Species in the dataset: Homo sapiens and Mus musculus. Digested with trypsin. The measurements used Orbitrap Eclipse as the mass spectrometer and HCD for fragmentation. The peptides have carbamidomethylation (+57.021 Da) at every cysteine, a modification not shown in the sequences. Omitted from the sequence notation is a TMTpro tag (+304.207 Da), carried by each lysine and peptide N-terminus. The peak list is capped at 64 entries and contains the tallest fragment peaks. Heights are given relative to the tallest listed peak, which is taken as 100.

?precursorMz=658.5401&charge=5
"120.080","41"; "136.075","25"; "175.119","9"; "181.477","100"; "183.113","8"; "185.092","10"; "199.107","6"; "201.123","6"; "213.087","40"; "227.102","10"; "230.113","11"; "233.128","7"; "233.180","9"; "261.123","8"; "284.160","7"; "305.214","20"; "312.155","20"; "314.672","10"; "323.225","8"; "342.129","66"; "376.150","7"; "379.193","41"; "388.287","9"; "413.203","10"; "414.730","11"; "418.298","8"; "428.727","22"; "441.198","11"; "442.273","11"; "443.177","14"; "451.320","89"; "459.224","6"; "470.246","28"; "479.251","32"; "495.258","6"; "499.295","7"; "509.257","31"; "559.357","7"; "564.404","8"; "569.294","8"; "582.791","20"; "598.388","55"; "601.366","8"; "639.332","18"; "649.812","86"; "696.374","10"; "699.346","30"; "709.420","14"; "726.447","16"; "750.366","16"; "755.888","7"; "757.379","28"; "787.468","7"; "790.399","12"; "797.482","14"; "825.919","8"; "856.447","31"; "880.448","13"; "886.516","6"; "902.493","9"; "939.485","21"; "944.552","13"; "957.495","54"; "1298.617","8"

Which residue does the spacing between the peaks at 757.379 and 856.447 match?
Measured gap 99.068 versus residue mass 99.068: a match to valine (V).

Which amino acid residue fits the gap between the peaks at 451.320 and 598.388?
For a gap of 147.068, the match is phenylalanine (F), with residue mass 147.068.

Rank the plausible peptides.
HGEEVTPEDVLSAAMYPDVFAQFK
How sure: 99%

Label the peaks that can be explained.
451.320 (y(1)), 598.388 (y(2)), 726.447 (y(3)), 797.482 (y(4)), 944.552 (y(5)), 442.273 (b(1)), 499.295 (b(2)), 314.672 (b(3)^2), 757.379 (b(4)), 379.193 (b(4)^2), 856.447 (b(5)), 428.727 (b(5)^2), 957.495 (b(6)), 479.251 (b(6)^2), 1298.617 (b(9)), 649.812 (b(9)^2), 699.346 (b(10)^2), 755.888 (b(11)^2), 709.420 (y(3)-NH3), 939.485 (b(6)-H2O), 470.246 (b(6)-H2O^2), 790.399 (b(12)-H2O^2), 825.919 (b(13)-H2O^2), 183.113 (int. VT-H2O), 185.092 (int. PD-CO), 199.107 (int. TP), 201.123 (int. VT), 213.087 (int. PD), 227.102 (int. PE), 230.113 (int. SAA), 233.128 (int. YP-CO), 261.123 (int. YP), 312.155 (int. PDV), 342.129 (int. PED), 376.150 (int. YPD), 441.198 (int. PEDV), 443.177 (int. TPED), 459.224 (int. PDVF), 120.080 (imm F), 136.075 (imm Y), 305.214 (intact tag)

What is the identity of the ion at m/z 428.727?
The identity of the m/z 428.727 peak is b(5)^2: the first 5 residues (HGEEV), charge 2+.

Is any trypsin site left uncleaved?
No site was missed.

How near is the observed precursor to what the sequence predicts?
A theoretical m/z of 658.5407 puts the error at -0.9 ppm.